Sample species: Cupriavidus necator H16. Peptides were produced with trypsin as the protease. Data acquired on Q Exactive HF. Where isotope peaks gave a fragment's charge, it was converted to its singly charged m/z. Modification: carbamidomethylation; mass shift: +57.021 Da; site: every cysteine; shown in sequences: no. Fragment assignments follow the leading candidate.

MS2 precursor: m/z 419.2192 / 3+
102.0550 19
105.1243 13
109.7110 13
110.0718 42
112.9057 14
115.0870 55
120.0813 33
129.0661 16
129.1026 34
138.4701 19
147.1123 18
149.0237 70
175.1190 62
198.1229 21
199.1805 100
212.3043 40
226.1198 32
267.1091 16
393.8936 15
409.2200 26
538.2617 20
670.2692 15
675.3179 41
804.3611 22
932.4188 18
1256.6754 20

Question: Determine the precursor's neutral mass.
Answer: Applying (m/z − 1.00728) × 3 yields 1254.636 Da.

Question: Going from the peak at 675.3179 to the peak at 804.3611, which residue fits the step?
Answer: The distance between the peaks is 129.0432, which fits the residue mass of glutamate (E), 129.0426.

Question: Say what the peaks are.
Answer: 199.18: a2, 175.12: y1, 110.07: imm H, 675.32: y5, 226.12: int PQ, 409.22: y3, 804.36: y6, 198.12: int PQ-CO, 538.26: y4, 102.06: imm E, 932.42: y7, 267.11: int EH

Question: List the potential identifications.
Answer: LLPQEHEAYR
Confidence: 99%